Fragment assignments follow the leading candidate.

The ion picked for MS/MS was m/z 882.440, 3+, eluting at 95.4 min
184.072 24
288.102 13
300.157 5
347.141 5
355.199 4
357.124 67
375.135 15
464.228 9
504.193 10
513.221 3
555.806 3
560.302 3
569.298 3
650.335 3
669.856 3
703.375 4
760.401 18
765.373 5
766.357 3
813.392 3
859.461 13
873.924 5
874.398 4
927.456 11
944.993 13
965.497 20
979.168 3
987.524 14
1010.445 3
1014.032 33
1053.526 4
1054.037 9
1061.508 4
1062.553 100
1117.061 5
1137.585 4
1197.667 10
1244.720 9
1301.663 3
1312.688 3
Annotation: 703.38: y6; 760.40: y7; 859.46: y8; 987.52: y9; 1197.67: y11; 965.50: y18++; 1014.03: y19++; 1062.55: y20++; 288.10: b2; 375.14: b3; 1054.04: y20-NH3++; 357.12: b3-H2O; 504.19: b4-H2O; 347.14: a3
Plausible peptides:
1. (ac)-MNSFPPPQGHAQNPLQVGAELQSR (fairly confident, 90%)
Modified residues: acetylation on the N-terminus | Theoretical neutral mass: 2644.2816 Da | Matched intensity: 70% | Source protein: Myc-associated zinc finger protein (MAZ, P56270) | Observed mass: 2644.298 Da | Residues the ladder does not order: M1-N2, P7-N13, P14-L15, A19-R24

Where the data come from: The sample originates from Homo sapiens. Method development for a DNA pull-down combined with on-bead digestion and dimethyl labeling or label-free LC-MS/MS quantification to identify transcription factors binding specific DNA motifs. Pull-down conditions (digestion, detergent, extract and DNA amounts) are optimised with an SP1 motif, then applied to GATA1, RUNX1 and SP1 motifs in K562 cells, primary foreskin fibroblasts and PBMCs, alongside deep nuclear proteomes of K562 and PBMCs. Sample details: treatment: SP1 motif DNA; method: label-free; reduction/alkylation: DTT and iodoacetamide. Tandem mass spectra were obtained by HCD.